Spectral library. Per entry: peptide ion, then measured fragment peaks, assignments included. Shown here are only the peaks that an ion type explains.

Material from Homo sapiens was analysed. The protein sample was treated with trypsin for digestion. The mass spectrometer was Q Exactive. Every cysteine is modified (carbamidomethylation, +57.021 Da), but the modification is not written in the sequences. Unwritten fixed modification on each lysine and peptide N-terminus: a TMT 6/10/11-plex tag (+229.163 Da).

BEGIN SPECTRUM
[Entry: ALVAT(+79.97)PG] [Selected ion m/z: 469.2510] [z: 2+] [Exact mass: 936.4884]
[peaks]
414.29 / 100 = b2 | 513.36 / 65 = b3 | 173.09 / 57 = y2 | 301.21 / 51 = b1 | 230.17 / 31 = cleaved tag | 584.39 / 20 = b4 | 273.21 / 18 = a1 | 386.29 / 15 = a2 | 667.43 / 12 = b5-H3PO4 | 485.36 / 12 = a3
327.17 / 5 = y4-H3PO4 | 155.08 / 3 = y2-H2O
END SPECTRUM
Chance of being right: 98%

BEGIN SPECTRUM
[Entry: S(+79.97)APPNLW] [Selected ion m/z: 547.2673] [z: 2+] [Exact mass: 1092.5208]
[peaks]
370.23 / 100 = b2-H3PO4 | 230.17 / 60 = cleaved tag | 678.38 / 31 = b5-H3PO4 | 468.20 / 29 = b2 | 159.09 / 26 = imm. W | 205.10 / 24 = y1 | 397.17 / 24 = b1 | 467.28 / 22 = b3-H3PO4 | 309.15 / 17 = int. PPN | 565.26 / 16 = b3
776.35 / 13 = b5 | 450.19 / 4 = b2-H2O | 440.21 / 3 = a2 | 422.24 / 3 = int. PPNL | 318.18 / 3 = y2
END SPECTRUM
Chance of being right: 98%

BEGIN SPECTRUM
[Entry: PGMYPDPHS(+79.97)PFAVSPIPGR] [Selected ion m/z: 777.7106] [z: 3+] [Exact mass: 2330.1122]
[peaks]
235.12 / 100 = int. PH | 890.43 / 81 = b6 | 230.17 / 79 = cleaved tag | 110.07 / 54 = imm. H | 515.28 / 49 = b3 | 678.35 / 40 = b4 | 1040.59 / 39 = y10 | 136.08 / 38 = imm. Y | 312.17 / 32 = y3-NH3 | 329.19 / 25 = y3
1109.61 / 24 = y11-H3PO4 | 650.35 / 23 = a4 | 384.24 / 21 = b2 | 539.33 / 20 = y5 | 626.36 / 20 = y6 | 487.29 / 20 = a3 | 175.12 / 17 = y1 | 207.12 / 16 = int. PH-CO | 796.47 / 15 = y8 | 167.08 / 15 = int. SP-H2O
120.08 / 12 = imm. F | 1022.57 / 10 = y10-H2O | 725.43 / 10 = y7 | 316.17 / 10 = int. PFA | 213.09 / 9 = int. PD | 155.08 / 8 = int. PG | 943.54 / 7 = y9 | 185.09 / 7 = int. SP | 217.13 / 7 = int. PF-CO | 245.13 / 7 = int. PF
158.09 / 6 = y1-NH3
END SPECTRUM
Chance of being right: 99%

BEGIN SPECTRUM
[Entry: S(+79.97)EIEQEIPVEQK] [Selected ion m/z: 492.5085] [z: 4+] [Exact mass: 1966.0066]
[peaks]
376.28 / 100 = y1 | 428.23 / 70 = b2-H3PO4 | 230.17 / 64 = cleaved tag | 169.13 / 55 = int. PV-CO | 504.33 / 51 = y2 | 633.38 / 49 = y3 | 240.10 / 45 = int. EQ-H2O | 639.29 / 42 = b3 | 487.31 / 36 = y2-NH3 | 615.37 / 31 = y3-H2O
197.13 / 29 = int. PV | 258.11 / 28 = int. EQ | 611.30 / 28 = a3 | 829.50 / 23 = y5 | 541.32 / 17 = b3-H3PO4 | 526.21 / 16 = b2 | 768.34 / 15 = b4 | 927.47 / 14 = b6-H3PO4 | 397.17 / 14 = b1 | 1025.44 / 13 = b6
670.36 / 12 = b4-H3PO4 | 326.17 / 12 = int. PVE | 369.14 / 11 = int. EQE-H2O | 896.40 / 10 = b5 | 798.42 / 10 = b5-H3PO4 | 732.45 / 10 = y4 | 498.22 / 9 = a2 | 387.15 / 8 = int. EQE | 230.11 / 7 = int. EQ-CO | 415.25 / 6 = y5^2+
244.16 / 5 = y2-NH3^2+
END SPECTRUM
Chance of being right: 99%

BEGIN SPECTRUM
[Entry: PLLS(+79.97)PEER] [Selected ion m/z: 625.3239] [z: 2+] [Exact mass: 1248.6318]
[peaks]
230.17 / 100 = cleaved tag | 175.12 / 57 = y1 | 440.31 / 54 = b2 | 304.16 / 53 = y2 | 622.41 / 45 = b4-H3PO4 | 530.26 / 44 = y4 | 576.33 / 37 = prec-H3PO4^2+ | 412.31 / 28 = a2 | 553.39 / 21 = b3 | 848.51 / 18 = b6-H3PO4
158.09 / 12 = y1-NH3 | 513.23 / 11 = y4-NH3 | 712.36 / 11 = y6-H3PO4 | 112.09 / 10 = imm. R-NH3 | 227.10 / 10 = int. PE | 287.13 / 9 = y2-NH3 | 599.28 / 8 = y5-H3PO4 | 719.46 / 8 = b5-H3PO4 | 286.15 / 7 = y2-H2O | 525.40 / 5 = a3
825.45 / 5 = y7-H3PO4 | 327.22 / 5 = b1 | 199.11 / 4 = int. PE-CO
END SPECTRUM
Chance of being right: 99%

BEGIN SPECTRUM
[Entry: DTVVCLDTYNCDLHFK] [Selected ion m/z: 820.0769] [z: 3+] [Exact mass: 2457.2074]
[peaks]
523.34 / 100 = y2 | 545.31 / 82 = b3 | 644.38 / 82 = b4 | 376.28 / 74 = y1 | 110.07 / 68 = imm. H | 230.17 / 64 = cleaved tag | 136.08 / 48 = imm. Y | 446.24 / 44 = b2 | 804.41 / 39 = b5 | 1032.52 / 38 = b7
660.40 / 37 = y3 | 133.04 / 29 = imm. C(cam) | 345.20 / 26 = b1 | 517.32 / 23 = a3 | 389.15 / 17 = int. CLD | 330.70 / 16 = y3^2+ | 776.42 / 14 = a5 | 418.25 / 14 = a2 | 246.13 / 14 = int. CL-CO | 773.49 / 13 = y4
1115.56 / 10 = b8-H2O | 917.50 / 10 = b6 | 257.14 / 9 = int. HF-CO | 616.39 / 9 = a4 | 251.15 / 8 = int. LH | 1133.56 / 8 = b8 | 217.08 / 7 = int. DT | 120.08 / 6 = imm. F | 285.13 / 6 = int. HF | 276.06 / 6 = int. CD
260.11 / 6 = int. VC | 527.30 / 6 = b3-H2O | 390.11 / 6 = int. NCD | 274.12 / 6 = int. CL | 888.51 / 5 = y5 | 278.11 / 5 = int. YN | 1048.55 / 5 = y6 | 201.12 / 4 = int. TV | 223.15 / 4 = int. LH-CO | 275.08 / 4 = int. NC
428.23 / 4 = b2-H2O | 229.12 / 4 = int. LD
END SPECTRUM
Chance of being right: 99%